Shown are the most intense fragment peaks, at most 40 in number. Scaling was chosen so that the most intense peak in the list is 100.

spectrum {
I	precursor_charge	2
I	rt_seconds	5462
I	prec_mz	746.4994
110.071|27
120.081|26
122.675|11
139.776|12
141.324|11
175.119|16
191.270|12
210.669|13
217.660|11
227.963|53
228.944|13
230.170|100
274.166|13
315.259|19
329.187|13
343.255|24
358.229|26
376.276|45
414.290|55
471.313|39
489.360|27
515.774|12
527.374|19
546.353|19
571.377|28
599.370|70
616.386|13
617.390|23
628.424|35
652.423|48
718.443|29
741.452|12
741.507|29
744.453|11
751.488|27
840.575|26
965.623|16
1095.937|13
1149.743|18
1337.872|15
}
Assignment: [TMT6plex]-LAITLVYLK[TMT6plex]
Estimated confidence: 99%
Formula: C67[13C]8H128N12[15N]2O16
Calculated mass: 1490.9842 Da
Error: +0.0 ppm
Matched intensity: 47%
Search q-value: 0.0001
Species: Drosophila melanogaster
Measured neutral mass: 1490.984 Da
Matched peaks:
376.276,y1
489.360,y2
652.423,y3
751.488,y4
965.623,y6
1149.743,y8
343.255,b1
414.290,b2
527.374,b3
628.424,b4
741.507,b5
840.575,b6
315.259,a1
230.170,cleaved tag

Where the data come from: The sample was sourced from Drosophila melanogaster. The sample: material: embryos; time: 18-24 h after egg laying; extract: anti-HA immunoprecipitation; mixed conditions: BRWD3-HA IP and Oregon-R control IP, 3 replicates each. The digest was prepared with trypsin. Data were collected with HCD fragmentation on Orbitrap Fusion.